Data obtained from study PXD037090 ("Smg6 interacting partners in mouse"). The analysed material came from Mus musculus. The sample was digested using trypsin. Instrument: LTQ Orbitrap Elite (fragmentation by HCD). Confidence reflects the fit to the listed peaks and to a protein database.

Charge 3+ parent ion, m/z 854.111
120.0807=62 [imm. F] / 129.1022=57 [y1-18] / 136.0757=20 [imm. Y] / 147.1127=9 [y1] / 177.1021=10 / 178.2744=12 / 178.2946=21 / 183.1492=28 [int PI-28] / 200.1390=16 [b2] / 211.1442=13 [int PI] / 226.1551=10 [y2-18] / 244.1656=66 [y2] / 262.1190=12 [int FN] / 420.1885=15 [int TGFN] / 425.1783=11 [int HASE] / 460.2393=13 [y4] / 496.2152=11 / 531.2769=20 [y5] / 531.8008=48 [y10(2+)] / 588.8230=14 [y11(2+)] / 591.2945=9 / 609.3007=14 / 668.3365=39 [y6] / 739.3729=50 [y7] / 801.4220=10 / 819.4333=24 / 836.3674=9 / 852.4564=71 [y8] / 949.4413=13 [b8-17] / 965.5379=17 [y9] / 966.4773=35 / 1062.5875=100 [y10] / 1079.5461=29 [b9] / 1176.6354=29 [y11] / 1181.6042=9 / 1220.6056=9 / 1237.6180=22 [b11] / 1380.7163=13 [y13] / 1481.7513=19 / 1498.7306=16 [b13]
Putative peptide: AKFDNNYLITGFNPILAHASEPK - secure
Molecular formula: C118H178N30O34 | Explained intensity: 81% | Bonds covered: 14 of 22 | Species: Mus musculus | Neutral mass: 2559.311 Da | Order not fixed by the main ion series: A1-K2, F3-I9, S20-E21